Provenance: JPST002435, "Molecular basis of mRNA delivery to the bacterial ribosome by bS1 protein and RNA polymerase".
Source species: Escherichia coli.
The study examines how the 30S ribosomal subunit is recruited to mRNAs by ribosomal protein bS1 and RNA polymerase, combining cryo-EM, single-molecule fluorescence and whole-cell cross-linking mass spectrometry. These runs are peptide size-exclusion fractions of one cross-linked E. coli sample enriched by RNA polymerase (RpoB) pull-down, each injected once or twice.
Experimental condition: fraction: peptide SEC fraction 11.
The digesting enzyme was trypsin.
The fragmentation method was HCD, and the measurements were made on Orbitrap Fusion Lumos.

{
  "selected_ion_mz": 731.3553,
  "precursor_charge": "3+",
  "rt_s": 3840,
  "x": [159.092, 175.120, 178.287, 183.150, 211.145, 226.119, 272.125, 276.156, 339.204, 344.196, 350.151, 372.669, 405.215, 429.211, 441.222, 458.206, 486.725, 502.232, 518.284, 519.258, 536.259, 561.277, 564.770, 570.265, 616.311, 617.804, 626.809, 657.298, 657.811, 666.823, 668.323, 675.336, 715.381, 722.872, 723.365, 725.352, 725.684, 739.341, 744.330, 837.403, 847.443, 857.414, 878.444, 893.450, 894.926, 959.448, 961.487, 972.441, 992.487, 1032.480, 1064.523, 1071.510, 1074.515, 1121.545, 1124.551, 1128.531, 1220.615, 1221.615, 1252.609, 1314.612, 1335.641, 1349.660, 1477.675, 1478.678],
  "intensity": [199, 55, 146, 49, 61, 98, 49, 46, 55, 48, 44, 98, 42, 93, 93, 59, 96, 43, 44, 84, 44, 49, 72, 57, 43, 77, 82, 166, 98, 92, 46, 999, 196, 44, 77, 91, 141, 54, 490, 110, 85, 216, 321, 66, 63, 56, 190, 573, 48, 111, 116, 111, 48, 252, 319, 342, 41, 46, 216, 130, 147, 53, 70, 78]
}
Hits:
1) KFENPVYWGVDLSSEHER 99%
Molecular formula: C99H142N26O31 | Precursor error: +4.8 ppm | Intensity explained: 63% | Backbone bonds with an ion: 15 of 17 | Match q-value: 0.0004 | From protein: Asparagine--tRNA ligase (asnS, P58694) | Organism: Escherichia coli | Precursor neutral mass: 2191.044 Da
Labelled peaks: imm. W 159.092 | y1 175.120 | int GVD 272.125 | int YW 350.151 | y6^2+ 372.669 | b3 405.215 | y7^2+ 429.211 | y3 441.222 | int WGVD 458.206 | y8^2+ 486.725 | b4-NH3 502.232 | b4 519.258 | y9^2+ 536.259 | b9^2+ 561.277 | y10^2+ 564.770 | y4 570.265 | b5 616.311 | y5 657.298 | y11^2+ 657.811 | b11^2+ 668.323 | b6 715.381 | parent-H2O^3+ 725.352 | parent-NH3^3+ 725.684 | y12^2+ 739.341 | y6 744.330 | y14^2+ 837.403 | y7 857.414 | b7 878.444 | y8 972.441 | y17^2+ 1032.480 | b8 1064.523 | y9 1071.510 | b9 1121.545 | y10 1128.531 | b10 1220.615 | b10 iso1 1221.615 | y11 1314.612 | b11 1335.641 | y12 1477.675 | y12 iso1 1478.678